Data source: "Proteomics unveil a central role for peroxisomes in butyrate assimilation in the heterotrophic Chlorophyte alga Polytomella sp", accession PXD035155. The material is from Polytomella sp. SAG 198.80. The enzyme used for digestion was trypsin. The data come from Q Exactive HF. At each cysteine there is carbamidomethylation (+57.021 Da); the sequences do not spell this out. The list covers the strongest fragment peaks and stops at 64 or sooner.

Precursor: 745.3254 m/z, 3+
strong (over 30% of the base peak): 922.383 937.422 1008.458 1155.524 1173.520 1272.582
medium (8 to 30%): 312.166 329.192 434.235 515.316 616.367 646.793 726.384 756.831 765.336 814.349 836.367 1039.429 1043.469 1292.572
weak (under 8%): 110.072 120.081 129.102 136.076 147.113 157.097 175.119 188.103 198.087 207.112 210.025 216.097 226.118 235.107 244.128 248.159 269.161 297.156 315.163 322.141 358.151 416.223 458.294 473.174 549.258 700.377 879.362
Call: GVSFSEN[Deamidated]GYHFATASEDGTTR - 98%
Monoisotopic mass: 2232.9560 Da
Precursor mass error: -0.7 ppm
Matched intensity: 68%
Cleavages seen: 14 of 20
Neutral mass: 2232.954 Da
Order not shown by the fragments: G1-V2, S5-E6, G8-Y9, S15-E16, G18-T20
Labelled peaks:
- 110.072: Imm-H
- 120.081: Imm-F
- 129.102: a2
- 136.076: Imm-Y
- 157.097: b2
- 175.119: y1
- 207.112: SF-CO internal
- 226.118: b3-H2O
- 235.107: SF internal
- 244.128: b3
- 358.151: GYH internal
- 416.223: y4-H2O
- 434.235: y4
- 473.174: N[Deamidated]GYH internal
- 549.258: y5
- 646.793: y12 2+
- 756.831: y14 2+
- 765.336: y7
- 814.349: y15 2+
- 836.367: y8
- 922.383: y17 2+
- 937.422: y9
- 1008.458: y10
- 1039.429: y19 2+
- 1155.524: y11
- 1292.572: y12